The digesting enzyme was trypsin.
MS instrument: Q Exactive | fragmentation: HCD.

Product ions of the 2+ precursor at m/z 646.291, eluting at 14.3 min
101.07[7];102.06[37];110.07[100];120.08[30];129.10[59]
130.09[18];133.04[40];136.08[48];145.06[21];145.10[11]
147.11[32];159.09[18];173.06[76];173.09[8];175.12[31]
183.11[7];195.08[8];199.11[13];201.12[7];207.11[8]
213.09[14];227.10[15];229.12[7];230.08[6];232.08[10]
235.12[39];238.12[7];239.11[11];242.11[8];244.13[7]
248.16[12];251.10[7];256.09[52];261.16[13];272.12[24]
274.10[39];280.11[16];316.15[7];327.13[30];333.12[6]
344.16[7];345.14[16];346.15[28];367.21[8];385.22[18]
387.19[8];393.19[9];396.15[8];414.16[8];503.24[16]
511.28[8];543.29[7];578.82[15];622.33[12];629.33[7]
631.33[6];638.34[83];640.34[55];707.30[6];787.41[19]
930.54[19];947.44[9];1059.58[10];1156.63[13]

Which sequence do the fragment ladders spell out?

Given a precursor m/z of 646.291 and a charge of 2+, the neutral mass equals 1290.567 Da.

Starting from water plus a proton (19.018), the y series reads from the C-terminus:
y1 147.11: +128.09 = K
y2 248.16: +101.05 = T
y3 385.22: +137.06 = H
y5 543.29: +158.07 = a gap that could be A + S, or G + T
y6 640.34: +97.05 = P
y7 787.41: +147.07 = F
y8 947.44: +160.03 = C(+57.02)
Subtracting the last y ion from MH+: 344.13 = a gap of unknown composition

b-ion ladder, read starting at the N-terminus, from a single proton (1.007):
b(n) 173.06: +172.05 = a gap that could be D + G
b(n) 274.10: +101.04 = T
b(n) 345.14: +71.04 = A

So far the sequence reads [gap 172.05]TAC[Carbamidomethyl]FP[gap 158.07]HTK, with masses in place of the unread parts.

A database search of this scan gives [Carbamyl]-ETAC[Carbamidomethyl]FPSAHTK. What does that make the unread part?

172.05 = [Carbamyl]-E (calculated 172.048)
158.07 = SA (calculated 158.069)
Its calculated mass is 1290.566 Da, and the precursor gives 1290.567.

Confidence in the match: very likely
Annotated peaks:
102.06 → immonium E
110.07 → immonium H
120.08 → immonium F
129.10 → y1-18
130.09 → y1-17
133.04 → immonium C(cam)
145.06 → a1
145.10 → TA-28 internal
147.11 → y1
173.06 → b1
173.09 → TA internal
232.08 → AC[Carbamidomethyl] internal
239.11 → HT internal
248.16 → y2
256.09 → b2-18
274.10 → b2
327.13 → b3-18
333.12 → TAC[Carbamidomethyl] internal
345.14 → b3
367.21 → y3-18
385.22 → y3
393.19 → PSAH internal
543.29 → y5
622.33 → y6-18
640.34 → y6
787.41 → y7
947.44 → y8